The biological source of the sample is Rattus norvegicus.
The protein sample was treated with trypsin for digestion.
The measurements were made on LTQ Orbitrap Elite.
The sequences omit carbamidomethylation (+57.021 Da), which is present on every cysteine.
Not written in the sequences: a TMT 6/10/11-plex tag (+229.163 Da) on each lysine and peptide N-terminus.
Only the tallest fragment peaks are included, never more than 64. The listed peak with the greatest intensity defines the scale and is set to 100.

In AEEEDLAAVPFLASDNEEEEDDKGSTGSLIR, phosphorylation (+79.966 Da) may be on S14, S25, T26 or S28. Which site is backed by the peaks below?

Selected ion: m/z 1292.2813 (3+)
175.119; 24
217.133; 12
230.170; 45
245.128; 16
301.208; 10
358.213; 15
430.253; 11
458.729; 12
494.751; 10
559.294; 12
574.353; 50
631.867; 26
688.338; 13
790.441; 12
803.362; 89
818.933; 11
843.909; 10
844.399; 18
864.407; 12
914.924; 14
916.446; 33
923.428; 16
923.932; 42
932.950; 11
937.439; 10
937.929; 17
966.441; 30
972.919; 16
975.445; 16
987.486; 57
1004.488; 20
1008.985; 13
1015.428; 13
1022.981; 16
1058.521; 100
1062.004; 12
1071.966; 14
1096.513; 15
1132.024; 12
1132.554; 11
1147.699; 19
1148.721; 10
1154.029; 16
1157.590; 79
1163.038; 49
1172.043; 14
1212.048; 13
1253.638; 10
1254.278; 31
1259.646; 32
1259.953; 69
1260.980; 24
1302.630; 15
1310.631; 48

So it is S14: AEEEDLAAVPFLAS[Phospho]DNEEEEDDKGSTGSLIR. Judged by y9++ at 574.353, y10++ at 631.867 and y16++ at 1004.488, the fit is to S14 and not to S25. Modification at S14 explains y9++ at 574.353, y10++ at 631.867 and y16++ at 1004.488; modification at T26 does not. With the modification on S14 there is a fit to y9++ at 574.353, y10++ at 631.867 and y16++ at 1004.488; with it on S28 there is not.

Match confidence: 99%
Explained peaks: 175.12 = y1+, 790.44 = y8+, 1147.70 = y9+, 574.35 = y9++, 631.87 = y10++, 1004.49 = y16++, 1062.00 = y17++, 301.21 = b1+, 430.25 = b2+, 559.29 = b3+, 688.34 = b4+, 803.36 = b5+, 916.45 = b6+, 987.49 = b7+, 1058.52 = b8+, 1157.59 = b9+, 1096.51 = y18-H3PO4++, 1132.02 = y19-H3PO4++, 1310.63 = y22-H3PO4++, 217.13 = internal PF-CO, 245.13 = internal PF, 358.21 = internal PFL, 230.17 = cleaved tag